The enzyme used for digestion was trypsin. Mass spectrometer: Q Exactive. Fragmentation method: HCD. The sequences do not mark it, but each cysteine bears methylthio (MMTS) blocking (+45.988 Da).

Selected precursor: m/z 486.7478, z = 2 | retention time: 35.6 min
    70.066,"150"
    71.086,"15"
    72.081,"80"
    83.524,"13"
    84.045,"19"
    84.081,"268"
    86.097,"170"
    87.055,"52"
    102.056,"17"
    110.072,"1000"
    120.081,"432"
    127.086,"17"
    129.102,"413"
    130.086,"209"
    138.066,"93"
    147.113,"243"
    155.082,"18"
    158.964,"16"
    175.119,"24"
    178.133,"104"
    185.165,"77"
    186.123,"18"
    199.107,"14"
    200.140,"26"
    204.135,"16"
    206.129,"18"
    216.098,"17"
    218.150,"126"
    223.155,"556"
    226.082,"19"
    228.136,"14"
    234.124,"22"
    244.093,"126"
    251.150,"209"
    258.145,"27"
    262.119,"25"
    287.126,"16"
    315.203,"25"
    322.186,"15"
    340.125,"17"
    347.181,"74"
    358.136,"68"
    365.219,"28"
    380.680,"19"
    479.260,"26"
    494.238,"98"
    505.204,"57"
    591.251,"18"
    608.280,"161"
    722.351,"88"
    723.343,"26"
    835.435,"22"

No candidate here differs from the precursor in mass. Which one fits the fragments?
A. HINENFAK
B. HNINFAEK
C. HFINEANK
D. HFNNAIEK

HINENFAK, labeled A.

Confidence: 0.99
Marked peaks:
110.072: H immonium
223.155: a2
120.081: F immonium
129.102: y1-H2O
84.081: K-NH3 immonium
147.113: y1
251.150: b2
130.086: y1-NH3
86.097: L/I immonium
608.280: b5
244.093: internal NE
218.150: y2
494.238: b4
722.351: y6
347.181: b3-H2O
358.136: internal NEN
505.204: internal NENF
87.055: N immonium
365.219: y3
479.260: y4
200.140: y2-H2O
262.119: internal NF
234.124: internal NF-CO
835.435: y7
226.082: internal NE-H2O
84.045: E-H2O immonium
591.251: b5-NH3
340.125: internal NEN-H2O
102.056: E immonium
216.098: internal NE-CO
228.136: internal IN